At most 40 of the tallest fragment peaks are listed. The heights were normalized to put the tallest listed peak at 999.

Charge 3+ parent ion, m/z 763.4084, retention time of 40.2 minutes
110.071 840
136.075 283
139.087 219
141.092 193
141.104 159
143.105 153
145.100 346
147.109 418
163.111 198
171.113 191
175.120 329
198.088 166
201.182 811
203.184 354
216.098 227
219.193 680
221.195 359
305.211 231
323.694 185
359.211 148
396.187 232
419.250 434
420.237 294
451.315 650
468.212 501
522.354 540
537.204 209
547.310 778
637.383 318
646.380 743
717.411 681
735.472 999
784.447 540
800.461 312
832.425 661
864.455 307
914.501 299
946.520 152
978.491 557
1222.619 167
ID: (itraq8)-NQVAM(ox)NPTNTIFDAK(itraq8)
Reliability: 0.99
Mods: an iTRAQ 8-plex tag on the N-terminus, oxidation on M5 and an iTRAQ 8-plex tag on K15
Molecular formula: C85[13C]14H162N26[15N]2O31S
Mass error: -2.5 ppm
Matched intensity: 36%
Cleavages seen: 10 of 14
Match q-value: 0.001
Observed mass: 2287.203 Da
Fragment ions: [(451.315, "y1"), (522.354, "y2"), (637.383, "y3"), (784.447, "y4"), (419.250, "b1"), (547.310, "b2"), (646.380, "b3"), (717.411, "b4"), (864.455, "b5"), (978.491, "b6"), (305.211, "tag ion")]

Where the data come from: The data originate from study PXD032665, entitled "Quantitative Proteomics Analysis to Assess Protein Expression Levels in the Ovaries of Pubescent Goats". This sample is of Capra hircus origin. Conditions of this sample: strain: Anhui white goat; material: ovary; itraq mix: prepubertal and pubertal ovaries. Proteins were cut into peptides with trypsin. Data acquired on Q Exactive HF.